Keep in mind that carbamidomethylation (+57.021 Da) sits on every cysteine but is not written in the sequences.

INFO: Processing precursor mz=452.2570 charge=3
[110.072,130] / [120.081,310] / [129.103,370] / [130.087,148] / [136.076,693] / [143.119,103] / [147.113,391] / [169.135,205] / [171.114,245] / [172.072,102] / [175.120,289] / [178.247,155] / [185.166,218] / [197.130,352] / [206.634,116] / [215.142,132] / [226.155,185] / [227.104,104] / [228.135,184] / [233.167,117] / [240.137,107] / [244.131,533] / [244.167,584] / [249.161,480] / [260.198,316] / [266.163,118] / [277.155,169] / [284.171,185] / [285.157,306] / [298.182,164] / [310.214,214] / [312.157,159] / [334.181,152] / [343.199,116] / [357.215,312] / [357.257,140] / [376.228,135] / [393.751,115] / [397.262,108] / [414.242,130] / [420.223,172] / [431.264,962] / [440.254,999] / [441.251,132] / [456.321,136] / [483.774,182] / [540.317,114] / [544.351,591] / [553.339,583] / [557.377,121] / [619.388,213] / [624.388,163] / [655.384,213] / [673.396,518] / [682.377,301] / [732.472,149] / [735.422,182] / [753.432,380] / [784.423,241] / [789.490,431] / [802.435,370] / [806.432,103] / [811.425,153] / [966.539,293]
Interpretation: KDPVLEELGNLK - 99%
Modified residues: none
Molecular formula: C60H103N15O20
Calculated monoisotopic mass: 1353.7504 Da
Precursor mass error: -0.9 ppm
Matched intensity: 54%
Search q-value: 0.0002
Stretches of unproven order: K1-D2, P3-V4, G9-N10
Interpreted peaks: b4 (440.25) | y4 (431.26) | y5 (544.35) | b5 (553.34) | b2 (244.13) | y6 (673.40) | y1 (147.11) | y1-H2O (129.10) | y7 (802.44) | int(PV) (197.13) | y2 (260.20) | y3-NH3 (357.22) | int(LGN) (285.16) | b6 (682.38) | int(LG) (171.11) | y7-H2O (784.42) | int(PVL) (310.21) | y6-H2O (655.38) | int(PV-CO) (169.14) | int(NL) (228.14) | int(DPV) (312.16) | b7 (811.43) | y1-NH3 (130.09) | y4-NH3 (414.24) | b2-NH3 (227.10) | int(LG-CO) (143.12) | int(GN) (172.07)

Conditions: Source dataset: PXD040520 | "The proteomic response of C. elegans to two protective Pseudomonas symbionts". The origin of the sample is Caenorhabditis elegans. Sample conditions: material: whole body; genotype: wild type; treatment: Pseudomonas lurida MYb11; time: 12 h post L4 (young adult); medium: peptone-free medium plates. Digestion: trypsin. Spectra were acquired by HCD fragmentation; the instrument was Orbitrap Fusion Lumos.